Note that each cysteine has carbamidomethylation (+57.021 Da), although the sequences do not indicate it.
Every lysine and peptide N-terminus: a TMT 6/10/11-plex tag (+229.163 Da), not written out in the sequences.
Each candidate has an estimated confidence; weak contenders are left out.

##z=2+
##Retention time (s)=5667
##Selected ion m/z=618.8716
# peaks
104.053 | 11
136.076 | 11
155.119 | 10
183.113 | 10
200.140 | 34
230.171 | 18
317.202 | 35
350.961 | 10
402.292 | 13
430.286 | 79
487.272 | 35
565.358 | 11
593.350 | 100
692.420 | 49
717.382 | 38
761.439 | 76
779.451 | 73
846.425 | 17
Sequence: SIYVSVNLL
Estimated confidence: confident, 98%
Close rivals: none
Elemental formula: C55[13C]4H98N11[15N]O16
Monoisotopic mass: 1235.7328 Da
Precursor error: -3.4 ppm
Bonds covered: 5 of 8
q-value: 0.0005
Observed mass: 1235.729 Da
Order not shown by the fragments: V6-L9
Peak annotations: 317.202 = b(1), 430.286 = b(2), 593.350 = b(3), 692.420 = b(4), 779.451 = b(5), 761.439 = b(5)-H2O, 402.292 = a(2), 565.358 = a(3), 136.076 = immonium Y, 230.171 = intact tag

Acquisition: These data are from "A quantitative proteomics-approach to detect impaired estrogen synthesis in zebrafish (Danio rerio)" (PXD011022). Source species: Danio rerio. Sample conditions: material: liver; time: 21 days exposure. The sample was digested using trypsin. Spectrometer: Q Exactive.